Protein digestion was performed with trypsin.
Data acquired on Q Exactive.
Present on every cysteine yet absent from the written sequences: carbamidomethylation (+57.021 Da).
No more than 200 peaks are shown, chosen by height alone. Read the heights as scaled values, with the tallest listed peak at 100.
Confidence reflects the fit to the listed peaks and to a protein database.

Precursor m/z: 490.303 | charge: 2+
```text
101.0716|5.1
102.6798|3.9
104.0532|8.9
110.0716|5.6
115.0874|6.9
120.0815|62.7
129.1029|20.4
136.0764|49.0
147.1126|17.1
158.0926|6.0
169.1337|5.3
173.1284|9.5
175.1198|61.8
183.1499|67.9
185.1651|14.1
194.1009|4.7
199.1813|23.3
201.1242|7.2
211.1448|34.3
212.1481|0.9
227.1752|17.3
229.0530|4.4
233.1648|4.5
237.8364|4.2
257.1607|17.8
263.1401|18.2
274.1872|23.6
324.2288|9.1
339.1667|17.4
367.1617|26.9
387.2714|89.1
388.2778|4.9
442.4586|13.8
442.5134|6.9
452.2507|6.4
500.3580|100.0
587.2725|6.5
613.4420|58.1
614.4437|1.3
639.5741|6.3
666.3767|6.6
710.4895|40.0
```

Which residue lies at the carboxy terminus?
R = arginine.

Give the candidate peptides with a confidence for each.
[-17.0265]-QSAPLIIVR - 99%

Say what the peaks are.
immonium Q	101.0716
y1-NH3	158.0926
y1	175.1198
internal-PL-CO	183.1499
internal-LI-CO	199.1813
internal-PL	211.1448
internal-PL isotope	212.1481
internal-LI	227.1752
y2-NH3	257.1607
y2	274.1872
internal-PLI	324.2288
a4	339.1667
b4	367.1617
y3	387.2714
y3 isotope	388.2778
y4	500.3580
y5	613.4420
y5 isotope	614.4437
y6	710.4895

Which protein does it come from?
YqeB family selenium-dependent molybdenum hydroxylase system protein (HMPREF9195_00948, A0AA87NR25, Treponema medium), residues 3 to 11.

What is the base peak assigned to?
That peak, m/z 500.3580, is y4: the last 4 residues (IIVR), charge 1+.

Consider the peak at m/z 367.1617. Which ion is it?
The ion observed at m/z 367.1617 is b4. It represents the first 4 residues (QSAP), charge 1+.

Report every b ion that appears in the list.
b4.